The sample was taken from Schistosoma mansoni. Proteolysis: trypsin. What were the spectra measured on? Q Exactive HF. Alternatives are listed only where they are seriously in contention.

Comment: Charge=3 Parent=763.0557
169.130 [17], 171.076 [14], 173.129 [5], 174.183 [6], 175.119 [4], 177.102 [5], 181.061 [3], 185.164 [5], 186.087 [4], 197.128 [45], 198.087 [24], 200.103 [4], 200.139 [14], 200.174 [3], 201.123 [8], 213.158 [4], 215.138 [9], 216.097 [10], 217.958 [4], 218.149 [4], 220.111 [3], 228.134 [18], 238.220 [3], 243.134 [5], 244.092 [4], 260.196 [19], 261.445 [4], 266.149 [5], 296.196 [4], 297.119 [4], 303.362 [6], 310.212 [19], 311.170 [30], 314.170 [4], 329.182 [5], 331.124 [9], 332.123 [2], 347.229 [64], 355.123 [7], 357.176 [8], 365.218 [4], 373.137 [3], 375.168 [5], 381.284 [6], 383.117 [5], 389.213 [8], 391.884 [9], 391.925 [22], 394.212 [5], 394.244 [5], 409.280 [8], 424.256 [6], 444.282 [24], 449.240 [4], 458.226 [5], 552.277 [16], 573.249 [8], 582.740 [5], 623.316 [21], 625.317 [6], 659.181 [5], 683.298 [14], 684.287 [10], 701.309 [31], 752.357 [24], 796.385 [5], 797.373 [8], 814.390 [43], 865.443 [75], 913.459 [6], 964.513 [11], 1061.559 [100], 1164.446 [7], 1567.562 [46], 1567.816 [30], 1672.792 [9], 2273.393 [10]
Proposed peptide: (+57.02)-GTLEDQIVQANPVLEAYGNAK (moderate)
Measured neutral mass: 2286.145 Da
Ions assigned: 185.164 (internal-IV-CO), 186.087 (internal-AN), 197.128 (internal-PV), 198.087 (b2-H2O+), 200.103 (internal-QA), 200.139 (y2-H2O+), 201.123 (y2-NH3+), 213.158 (internal-IV), 215.138 (internal-TL), 216.097 (b2+), 218.149 (y2+), 228.134 (internal-VQ), 243.134 (internal-LE), 244.092 (internal-DQ), 310.212 (internal-PVL), 311.170 (b3-H2O+), 314.170 (internal-LEA), 329.182 (b3+), 355.123 (internal-EDQ-H2O), 357.176 (internal-DQI), 373.137 (internal-EDQ), 389.213 (y4+), 424.256 (internal-NPVL), 458.226 (b4+), 552.277 (y5+), 573.249 (b5+), 623.316 (y6+), 683.298 (b6-H2O+), 684.287 (b6-NH3+), 701.309 (b6+), 752.357 (y7+), 796.385 (b7-H2O+), 797.373 (b7-NH3+), 814.390 (b7+), 865.443 (y8+), 913.459 (b8+), 964.513 (y9+), 1061.559 (y10+)